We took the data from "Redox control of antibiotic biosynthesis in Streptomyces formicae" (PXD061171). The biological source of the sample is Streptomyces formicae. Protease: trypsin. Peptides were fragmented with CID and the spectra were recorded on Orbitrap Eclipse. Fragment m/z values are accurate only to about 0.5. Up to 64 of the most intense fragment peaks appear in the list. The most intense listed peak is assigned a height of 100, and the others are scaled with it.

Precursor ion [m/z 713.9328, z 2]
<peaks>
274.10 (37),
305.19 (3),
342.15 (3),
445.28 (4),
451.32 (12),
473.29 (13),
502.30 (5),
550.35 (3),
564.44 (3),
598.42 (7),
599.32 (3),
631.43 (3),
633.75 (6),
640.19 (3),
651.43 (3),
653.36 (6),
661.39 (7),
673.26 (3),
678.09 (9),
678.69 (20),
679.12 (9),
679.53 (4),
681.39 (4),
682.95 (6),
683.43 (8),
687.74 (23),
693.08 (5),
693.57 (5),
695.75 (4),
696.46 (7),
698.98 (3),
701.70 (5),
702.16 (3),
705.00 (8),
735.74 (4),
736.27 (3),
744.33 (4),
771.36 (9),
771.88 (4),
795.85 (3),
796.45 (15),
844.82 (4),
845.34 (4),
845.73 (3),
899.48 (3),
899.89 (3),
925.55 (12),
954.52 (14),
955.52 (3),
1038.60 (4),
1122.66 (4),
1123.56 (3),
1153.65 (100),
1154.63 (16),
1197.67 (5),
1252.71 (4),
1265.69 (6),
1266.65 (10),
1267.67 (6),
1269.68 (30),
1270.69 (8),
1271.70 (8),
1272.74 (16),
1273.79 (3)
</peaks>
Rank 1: [TMTpro]-PAPLIELDVR, probability 0.99
Elemental formula: C59[13C]7H112N14[15N]2O18 | Calculated mass: 1425.8516 Da | Error: -0.4 ppm | Backbone bonds with an ion: 7 of 9 | From protein: Enoyl-[acyl-carrier-protein] reductase [NADH] (KY5_6749, A0A291QJR2) | Protein positions: 57-66 | Taxon: Streptomyces formicae | Residues the ladder does not order: P1-A2, P3-L4
Interpreted peaks: y2 = 274.10, a2 = 445.28, b2 = 473.29, y4 = 502.30, y5 = 631.43, b4 = 683.43, parent-H2O^2+ = 705.00, y6 = 744.33, b5 = 796.45, b6 = 925.55, y8 = 954.52, y8 13C = 955.52, b7 = 1038.60, b8 = 1153.65, b8 13C = 1154.63, b9 = 1252.71